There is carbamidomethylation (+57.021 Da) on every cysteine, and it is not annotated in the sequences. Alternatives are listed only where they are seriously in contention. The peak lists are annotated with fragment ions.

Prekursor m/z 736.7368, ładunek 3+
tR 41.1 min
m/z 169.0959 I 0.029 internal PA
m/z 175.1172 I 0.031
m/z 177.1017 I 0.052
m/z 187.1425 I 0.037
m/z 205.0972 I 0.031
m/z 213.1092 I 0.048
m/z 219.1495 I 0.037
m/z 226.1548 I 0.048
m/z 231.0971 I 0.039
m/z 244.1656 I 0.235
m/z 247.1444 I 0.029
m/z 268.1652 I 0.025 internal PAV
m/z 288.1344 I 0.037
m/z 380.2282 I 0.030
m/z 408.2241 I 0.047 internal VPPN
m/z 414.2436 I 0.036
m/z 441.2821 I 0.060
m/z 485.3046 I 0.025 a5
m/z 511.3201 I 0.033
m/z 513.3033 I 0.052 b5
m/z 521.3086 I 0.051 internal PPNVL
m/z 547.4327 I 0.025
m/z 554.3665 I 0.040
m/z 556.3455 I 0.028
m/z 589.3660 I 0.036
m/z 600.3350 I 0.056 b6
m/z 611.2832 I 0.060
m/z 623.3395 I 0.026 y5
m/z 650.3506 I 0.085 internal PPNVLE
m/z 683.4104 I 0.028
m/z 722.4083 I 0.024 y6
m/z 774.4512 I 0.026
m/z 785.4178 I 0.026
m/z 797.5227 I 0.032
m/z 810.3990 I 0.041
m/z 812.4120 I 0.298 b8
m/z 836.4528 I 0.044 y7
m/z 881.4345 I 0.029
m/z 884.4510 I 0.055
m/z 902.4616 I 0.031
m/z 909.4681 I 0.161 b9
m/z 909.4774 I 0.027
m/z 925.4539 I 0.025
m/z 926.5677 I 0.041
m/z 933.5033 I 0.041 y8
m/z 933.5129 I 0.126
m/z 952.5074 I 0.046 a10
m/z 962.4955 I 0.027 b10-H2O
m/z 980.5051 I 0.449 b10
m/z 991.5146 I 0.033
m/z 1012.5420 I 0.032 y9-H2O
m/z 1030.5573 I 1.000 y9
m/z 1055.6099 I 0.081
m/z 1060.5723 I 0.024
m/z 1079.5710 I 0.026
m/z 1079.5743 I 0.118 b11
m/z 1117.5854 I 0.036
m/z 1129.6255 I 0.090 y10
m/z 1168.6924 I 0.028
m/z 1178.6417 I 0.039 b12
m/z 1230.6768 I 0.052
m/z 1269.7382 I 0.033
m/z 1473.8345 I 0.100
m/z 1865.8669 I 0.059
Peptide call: VADKVSPDPAVVPPNVLEYAK
Match confidence: 99%
Lower-ranked matches: none
Mass error: +2.2 ppm | Matched intensity: 59% | Cleavages seen: 11 of 20 | From protein: Chlorophyll a-b binding protein, chloroplastic (LOC112292747, A9SNV6) | Location: 37-57 | Termini: one end was not made by the enzyme

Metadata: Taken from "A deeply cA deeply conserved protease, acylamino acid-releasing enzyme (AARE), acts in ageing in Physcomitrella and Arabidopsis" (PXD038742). Recorded for this sample: organism: Physcomitrella patens. Enzymatic digestion was performed using trypsin. The measurements were made on Q Exactive.